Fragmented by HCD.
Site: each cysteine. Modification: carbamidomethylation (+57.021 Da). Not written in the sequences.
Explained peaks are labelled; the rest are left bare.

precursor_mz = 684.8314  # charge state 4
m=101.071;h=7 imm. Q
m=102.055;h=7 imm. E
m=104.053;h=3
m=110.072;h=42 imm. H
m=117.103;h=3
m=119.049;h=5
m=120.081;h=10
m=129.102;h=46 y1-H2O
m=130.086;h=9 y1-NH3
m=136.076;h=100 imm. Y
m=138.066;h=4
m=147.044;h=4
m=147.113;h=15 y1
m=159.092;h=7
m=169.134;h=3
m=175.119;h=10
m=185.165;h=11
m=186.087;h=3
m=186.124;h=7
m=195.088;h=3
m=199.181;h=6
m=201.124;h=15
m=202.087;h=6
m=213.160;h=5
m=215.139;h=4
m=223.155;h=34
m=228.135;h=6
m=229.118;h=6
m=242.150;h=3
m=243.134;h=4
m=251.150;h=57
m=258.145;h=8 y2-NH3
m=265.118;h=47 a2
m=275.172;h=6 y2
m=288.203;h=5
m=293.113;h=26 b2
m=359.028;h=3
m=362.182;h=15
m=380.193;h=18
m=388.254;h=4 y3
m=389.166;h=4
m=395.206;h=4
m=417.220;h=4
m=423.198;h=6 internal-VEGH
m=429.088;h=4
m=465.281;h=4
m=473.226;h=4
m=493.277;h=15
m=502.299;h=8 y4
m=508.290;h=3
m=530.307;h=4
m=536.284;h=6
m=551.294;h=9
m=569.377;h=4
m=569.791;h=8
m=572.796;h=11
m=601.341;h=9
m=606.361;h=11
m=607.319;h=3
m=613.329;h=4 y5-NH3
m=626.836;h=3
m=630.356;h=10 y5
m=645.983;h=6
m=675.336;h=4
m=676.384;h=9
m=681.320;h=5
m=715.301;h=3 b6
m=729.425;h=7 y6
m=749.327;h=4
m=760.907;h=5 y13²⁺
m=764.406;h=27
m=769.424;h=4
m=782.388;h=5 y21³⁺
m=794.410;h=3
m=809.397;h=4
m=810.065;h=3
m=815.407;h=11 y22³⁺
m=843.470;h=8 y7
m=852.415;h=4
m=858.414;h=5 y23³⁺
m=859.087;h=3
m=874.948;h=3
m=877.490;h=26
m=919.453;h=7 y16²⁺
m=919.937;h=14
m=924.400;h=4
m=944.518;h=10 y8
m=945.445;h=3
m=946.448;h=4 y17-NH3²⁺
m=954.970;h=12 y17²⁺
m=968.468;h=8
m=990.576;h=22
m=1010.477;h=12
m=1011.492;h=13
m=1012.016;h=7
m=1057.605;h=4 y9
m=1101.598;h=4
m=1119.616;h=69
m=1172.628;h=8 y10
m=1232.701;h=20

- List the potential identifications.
  YEVEGHLASDDYGKDLTNVQNLQK (prob. 0.99)

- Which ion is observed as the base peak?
  The ion imm. Y gives the peak at m/z 136.076; it corresponds to the immonium ion of tyrosine.

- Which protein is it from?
  Spectrin alpha chain, non-erythrocytic 1 (SPTAN1, Q13813), residues 695 to 718.

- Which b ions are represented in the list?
  b2 and b6.

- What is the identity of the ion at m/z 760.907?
  The identity of the m/z 760.907 peak is y13²⁺: the last 13 residues (YGKDLTNVQNLQK), charge 2+.